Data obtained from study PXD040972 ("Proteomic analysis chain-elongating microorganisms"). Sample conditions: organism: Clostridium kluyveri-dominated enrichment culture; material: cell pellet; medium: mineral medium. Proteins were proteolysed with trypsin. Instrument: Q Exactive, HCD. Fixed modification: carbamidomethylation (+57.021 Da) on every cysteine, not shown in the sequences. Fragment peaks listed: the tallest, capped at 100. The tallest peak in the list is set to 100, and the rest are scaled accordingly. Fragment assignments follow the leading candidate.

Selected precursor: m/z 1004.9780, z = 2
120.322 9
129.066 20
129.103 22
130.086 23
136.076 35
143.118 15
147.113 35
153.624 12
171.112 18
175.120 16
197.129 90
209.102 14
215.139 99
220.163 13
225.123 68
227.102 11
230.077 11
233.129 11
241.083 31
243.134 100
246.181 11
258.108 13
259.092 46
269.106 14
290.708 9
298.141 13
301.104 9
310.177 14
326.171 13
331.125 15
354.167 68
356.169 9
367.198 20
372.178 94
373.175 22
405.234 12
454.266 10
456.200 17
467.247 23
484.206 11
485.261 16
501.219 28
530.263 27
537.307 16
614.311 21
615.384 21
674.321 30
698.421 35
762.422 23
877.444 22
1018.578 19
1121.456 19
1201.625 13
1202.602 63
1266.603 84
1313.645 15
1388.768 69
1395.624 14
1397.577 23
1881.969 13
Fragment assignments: y1 at 147.113, y2 at 246.181, y6 at 615.384, y7 at 762.422, y8 at 877.444, y11 at 1266.603, b2 at 243.134, b3 at 372.178, b4 at 485.261, y1-H2O at 129.103, y1-NH3 at 130.086, y7-CH4SO at 698.421, y11-CH4SO at 1202.602, b2-H2O at 225.123, b3-H2O at 354.167, b4-H2O at 467.247, a2 at 215.139, int. GA at 129.066, int. EP at 227.102, int. EE-H2O at 241.083, int. EE at 259.092, int. ELEE at 501.219, imm Y at 136.076
Candidate: EIELEEPYEN[+0.9840]M[+15.9949]GAQLVK [secure]
Share of listed intensity explained: 59%
Bond coverage: 9 of 16
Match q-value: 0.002
Order not shown by the fragments: E1-I2, P7-E9, G12-L15